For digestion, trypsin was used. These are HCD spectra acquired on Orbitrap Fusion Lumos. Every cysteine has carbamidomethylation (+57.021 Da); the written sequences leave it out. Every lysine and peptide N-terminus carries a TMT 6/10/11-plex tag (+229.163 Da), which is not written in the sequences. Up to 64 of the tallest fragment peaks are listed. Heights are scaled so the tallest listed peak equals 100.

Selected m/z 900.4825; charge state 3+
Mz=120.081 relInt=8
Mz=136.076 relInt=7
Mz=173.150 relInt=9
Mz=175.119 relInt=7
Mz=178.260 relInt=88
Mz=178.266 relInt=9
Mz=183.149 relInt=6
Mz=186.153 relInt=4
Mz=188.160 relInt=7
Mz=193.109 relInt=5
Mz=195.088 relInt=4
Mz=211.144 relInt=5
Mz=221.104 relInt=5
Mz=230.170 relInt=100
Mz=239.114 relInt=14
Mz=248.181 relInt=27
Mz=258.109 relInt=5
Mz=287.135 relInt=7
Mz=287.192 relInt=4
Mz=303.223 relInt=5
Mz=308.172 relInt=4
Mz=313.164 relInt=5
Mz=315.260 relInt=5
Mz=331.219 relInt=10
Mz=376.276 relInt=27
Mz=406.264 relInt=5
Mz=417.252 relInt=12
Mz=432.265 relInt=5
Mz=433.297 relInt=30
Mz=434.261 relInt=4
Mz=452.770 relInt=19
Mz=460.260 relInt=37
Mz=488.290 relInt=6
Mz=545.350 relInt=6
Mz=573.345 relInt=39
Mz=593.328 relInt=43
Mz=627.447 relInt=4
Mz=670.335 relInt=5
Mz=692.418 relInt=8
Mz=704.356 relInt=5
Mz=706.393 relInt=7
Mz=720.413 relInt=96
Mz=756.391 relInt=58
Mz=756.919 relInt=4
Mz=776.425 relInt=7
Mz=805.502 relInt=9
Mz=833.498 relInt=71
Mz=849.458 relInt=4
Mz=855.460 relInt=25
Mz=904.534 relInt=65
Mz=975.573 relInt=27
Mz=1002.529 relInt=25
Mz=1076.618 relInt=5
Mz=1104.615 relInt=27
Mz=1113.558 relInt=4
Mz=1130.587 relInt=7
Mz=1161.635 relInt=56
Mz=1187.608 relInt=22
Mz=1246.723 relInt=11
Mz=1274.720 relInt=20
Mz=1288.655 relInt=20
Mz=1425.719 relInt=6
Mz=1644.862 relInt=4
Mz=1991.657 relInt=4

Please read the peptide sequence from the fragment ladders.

The neutral mass of the precursor (m/z 900.4825, 3+) is 2698.426 Da.

The y series goes from the C-terminus, and its starting value is water plus a proton (19.018):
y1 376.276: +357.258 = K(+229.16)
y2 433.297: +57.021 = G
y3 593.328: +160.031 = C(+57.02)
y4 756.391: +163.063 = Y
y5 855.460: +99.069 = V
y6 1002.529: +147.069 = F
y7 1130.587: +128.058 = Q
y8 1187.608: +57.021 = G
y9 1288.655: +101.047 = T
y10 1425.719: +137.064 = H
Gap from the last y ion to MH+: 1273.71 = an unread stretch

From a start of one proton (1.007), the b ions read from the N-terminal end:
b1 331.219: +330.212 = T with the terminal +229.16
b2 460.260: +129.041 = E
b3 573.345: +113.085 = L/I
b4 720.413: +147.068 = F
b5 833.498: +113.085 = L/I
b6 904.534: +71.036 = A
b7 975.573: +71.039 = A
b8 1104.615: +129.042 = E
b9 1161.635: +57.020 = G
b10 1274.720: +113.085 = L/I

Matched peptide: TELFIAAEGIHTGQFVYCGK. Calculated mass: 2698.419 Da. The masses do not tell L from I, so that choice is not read from the ladders.

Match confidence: confident, 99%
Ions assigned: 120.081 imm(F), 136.076 imm(Y), 221.104 int(HT-H2O), 230.170 tag ion, 239.114 int(HT), 258.109 int(AEG), 287.135 int(TGQ), 303.223 a1, 308.172 int(GIH), 331.219 b1, 376.276 y1, 432.265 a2, 433.297 y2, 460.260 b2, 545.350 a3, 573.345 b3, 593.328 y3, 692.418 a4, 704.356 y10-H2O²⁺, 706.393 b11²⁺, 720.413 b4, 756.391 y4, 756.919 b12²⁺, 776.425 b13-H2O²⁺, 805.502 a5, 833.498 b5, 849.458 b14²⁺, 855.460 y5, 904.534 b6, 975.573 b7, 1002.529 y6, 1076.618 a8, 1104.615 b8, 1113.558 y7-NH3, 1130.587 y7, 1161.635 b9, 1187.608 y8, 1246.723 a10, 1274.720 b10, 1288.655 y9, 1425.719 y10